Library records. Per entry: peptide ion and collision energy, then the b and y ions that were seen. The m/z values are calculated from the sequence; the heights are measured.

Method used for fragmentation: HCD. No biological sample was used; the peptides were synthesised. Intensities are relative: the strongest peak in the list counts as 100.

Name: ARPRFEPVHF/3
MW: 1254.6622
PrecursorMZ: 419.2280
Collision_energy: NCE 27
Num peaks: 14
166.086 20 y1
228.146 2 b2
241.153 2 b4^2+
250.137 1 y4^2+
303.145 9 y2
314.688 1 b5^2+
379.209 10 b6^2+
427.735 8 b7^2+
477.269 100 b8^2+
499.266 3 y4
514.769 6 y8^2+
545.799 43 b9^2+
757.410 1 b6
953.532 2 b8

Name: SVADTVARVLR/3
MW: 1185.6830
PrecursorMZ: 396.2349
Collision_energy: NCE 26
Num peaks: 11
175.119 1 y1
187.108 7 b2
258.145 1 b3
288.203 1 y2
307.708 1 y5^2+
357.243 1 y6^2+
387.271 1 y3
407.767 10 y7^2+
465.280 8 y8^2+
500.799 100 y9^2+
550.333 2 y10^2+

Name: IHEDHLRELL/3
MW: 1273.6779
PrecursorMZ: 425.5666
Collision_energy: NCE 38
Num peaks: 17
132.102 67 y1
245.186 10 y2
251.150 66 b2
316.643 6 b5^2+
380.193 11 b3
390.740 16 y6^2+
451.236 3 b7^2+
495.220 16 b4
515.757 21 b8^2+
530.330 90 y4
572.299 4 b9^2+
581.304 15 y9^2+
632.279 6 b5
643.414 100 y5
780.473 87 y6
895.500 52 y7
1024.542 60 y8